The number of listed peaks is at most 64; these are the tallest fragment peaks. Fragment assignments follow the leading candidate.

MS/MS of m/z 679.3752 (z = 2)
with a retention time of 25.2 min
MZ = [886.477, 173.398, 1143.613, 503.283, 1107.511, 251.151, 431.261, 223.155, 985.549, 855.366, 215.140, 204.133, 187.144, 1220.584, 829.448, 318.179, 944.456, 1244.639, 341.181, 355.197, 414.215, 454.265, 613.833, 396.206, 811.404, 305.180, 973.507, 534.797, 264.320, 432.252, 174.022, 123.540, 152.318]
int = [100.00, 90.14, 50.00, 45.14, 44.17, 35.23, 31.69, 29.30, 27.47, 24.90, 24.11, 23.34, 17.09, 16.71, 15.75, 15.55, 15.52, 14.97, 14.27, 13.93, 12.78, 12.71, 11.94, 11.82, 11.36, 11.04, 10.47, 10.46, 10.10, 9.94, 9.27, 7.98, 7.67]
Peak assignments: 886.477 y9; 1143.613 y12; 431.261 y4; 985.549 y10; 215.140 b2; 204.133 y2; 187.144 a2; 829.448 y8; 318.179 y3; 1244.639 y13; 355.197 b4-H2O; 454.265 b5-H2O; 613.833 y13-H2O²⁺; 811.404 b9-NH3; 534.797 y11-H2O²⁺
Potential peptides:
  ITGTVGNNAVLNGK [0.99]
Molecular formula: C57H100N18O20; Monoisotopic mass: 1356.7361 Da; Share of listed intensity explained: 48%; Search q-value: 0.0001; Source protein: Uncharacterized protein (FEAC_24950, A0A0D8FU75); Taxon: Ferrimicrobium acidiphilum; Measured neutral mass: 1356.736 Da
Another precursor seems to contribute: HLYYYDPTTGK (2+, m/z 679.32): 251.151 b2; 305.180 y3; 414.215 b3; 503.283 y5; 855.366 b6; 1220.584 y10

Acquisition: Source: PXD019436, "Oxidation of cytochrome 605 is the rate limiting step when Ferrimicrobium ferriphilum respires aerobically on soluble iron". Sample: Ferrimicrobium acidiphilum DSM 19497. The sample: run type: fraction series; strain: DSM 19497; material: cells; fraction: basic reverse phase fraction 09. Protease: trypsin. Peptides were fragmented with HCD and the spectra were recorded on Orbitrap Fusion.